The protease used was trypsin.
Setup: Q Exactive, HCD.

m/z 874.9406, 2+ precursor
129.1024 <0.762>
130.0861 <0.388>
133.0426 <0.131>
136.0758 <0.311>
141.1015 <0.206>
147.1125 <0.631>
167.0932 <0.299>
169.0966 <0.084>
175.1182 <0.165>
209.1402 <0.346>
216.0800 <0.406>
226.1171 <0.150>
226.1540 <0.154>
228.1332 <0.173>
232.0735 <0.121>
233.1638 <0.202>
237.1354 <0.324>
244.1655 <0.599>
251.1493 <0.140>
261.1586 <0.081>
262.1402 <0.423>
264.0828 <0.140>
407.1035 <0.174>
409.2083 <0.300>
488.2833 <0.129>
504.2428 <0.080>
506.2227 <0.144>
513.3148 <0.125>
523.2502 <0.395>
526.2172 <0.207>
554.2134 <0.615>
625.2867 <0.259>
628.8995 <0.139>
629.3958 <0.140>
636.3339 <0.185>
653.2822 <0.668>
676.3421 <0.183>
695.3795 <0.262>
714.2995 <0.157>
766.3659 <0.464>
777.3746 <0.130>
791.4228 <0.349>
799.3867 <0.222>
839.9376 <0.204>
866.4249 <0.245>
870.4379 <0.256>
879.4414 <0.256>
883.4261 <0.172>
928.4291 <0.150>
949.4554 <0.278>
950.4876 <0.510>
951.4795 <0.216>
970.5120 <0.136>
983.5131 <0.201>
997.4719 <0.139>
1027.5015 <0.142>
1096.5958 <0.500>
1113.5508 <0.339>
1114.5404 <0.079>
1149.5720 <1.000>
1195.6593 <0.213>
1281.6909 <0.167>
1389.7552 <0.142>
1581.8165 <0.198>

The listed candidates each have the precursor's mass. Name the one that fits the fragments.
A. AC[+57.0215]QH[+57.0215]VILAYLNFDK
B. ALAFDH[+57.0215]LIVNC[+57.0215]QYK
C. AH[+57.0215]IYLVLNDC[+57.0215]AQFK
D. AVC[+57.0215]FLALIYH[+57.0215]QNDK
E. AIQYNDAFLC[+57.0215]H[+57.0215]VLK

Answer: A

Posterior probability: 90%
Matched peaks: 129.1024 -> y1-H2O | 130.0861 -> y1-NH3 | 133.0426 -> immonium C(cam) | 136.0758 -> immonium Y | 147.1125 -> y1 | 228.1332 -> int. LN | 232.0735 -> b2 | 262.1402 -> y2 | 409.2083 -> y3 | 506.2227 -> y4-NH3 | 523.2502 -> y4 | 526.2172 -> a4 | 554.2134 -> b4 | 625.2867 -> a5 | 636.3339 -> y5 | 653.2822 -> b5 | 695.3795 -> y11 2+ | 766.3659 -> b6 | 866.4249 -> precursor-NH3 2+ | 870.4379 -> y7 | 879.4414 -> b7 | 950.4876 -> b8 | 983.5131 -> y8 | 1096.5958 -> y9 | 1113.5508 -> b9 | 1389.7552 -> y11